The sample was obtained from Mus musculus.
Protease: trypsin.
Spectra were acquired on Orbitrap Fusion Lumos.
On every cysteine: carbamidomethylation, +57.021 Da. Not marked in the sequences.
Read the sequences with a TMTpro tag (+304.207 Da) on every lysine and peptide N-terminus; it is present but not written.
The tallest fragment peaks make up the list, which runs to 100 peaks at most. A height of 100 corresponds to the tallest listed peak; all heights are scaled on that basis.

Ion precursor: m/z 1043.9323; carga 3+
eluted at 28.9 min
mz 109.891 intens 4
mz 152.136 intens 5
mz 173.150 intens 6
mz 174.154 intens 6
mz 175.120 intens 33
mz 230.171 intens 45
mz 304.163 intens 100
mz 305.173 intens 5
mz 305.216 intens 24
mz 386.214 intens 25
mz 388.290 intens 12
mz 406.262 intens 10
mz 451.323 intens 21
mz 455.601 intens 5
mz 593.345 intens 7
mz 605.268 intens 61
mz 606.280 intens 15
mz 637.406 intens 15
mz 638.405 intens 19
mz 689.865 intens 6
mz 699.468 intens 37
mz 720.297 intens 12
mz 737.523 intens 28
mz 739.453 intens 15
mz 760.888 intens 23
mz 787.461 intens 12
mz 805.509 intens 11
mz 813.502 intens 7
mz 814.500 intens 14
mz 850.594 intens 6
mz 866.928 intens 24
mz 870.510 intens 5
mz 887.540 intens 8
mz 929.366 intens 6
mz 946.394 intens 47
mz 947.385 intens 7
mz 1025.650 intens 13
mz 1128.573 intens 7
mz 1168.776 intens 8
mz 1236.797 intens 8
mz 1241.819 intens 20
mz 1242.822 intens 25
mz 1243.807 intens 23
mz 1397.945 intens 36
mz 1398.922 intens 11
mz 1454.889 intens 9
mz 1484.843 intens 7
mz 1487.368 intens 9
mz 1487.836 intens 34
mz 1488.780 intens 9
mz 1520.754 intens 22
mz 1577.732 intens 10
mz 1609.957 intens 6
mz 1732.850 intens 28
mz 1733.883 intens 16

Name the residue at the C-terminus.
Arginine [R].

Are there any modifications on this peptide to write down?
No, nothing to report.

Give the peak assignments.
y1: 175.120
y2: 304.163
cleaved tag: 305.216
y4: 605.268
b4^2: 699.468
y5: 720.297
b1: 737.523
y10^2: 760.888
internal PDAAK: 787.461
b6^2: 805.509
b2: 850.594
y12^2: 866.928
y7-NH3: 929.366
y7: 946.394
b4: 1397.945
y10: 1520.754
y12: 1732.850

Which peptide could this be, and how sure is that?
KIKDPDAAKPEDWDER (confident, 99%)

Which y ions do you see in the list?
y1, y2, y4, y5, y7, y10 and y12.

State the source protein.
Calreticulin (Calr, P14211), residues 207 to 222.

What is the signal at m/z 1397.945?
At m/z 1397.945: b4, corresponding to the first 4 residues (KIKD), charge 1+.

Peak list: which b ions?
b1, b2, b4 and b6.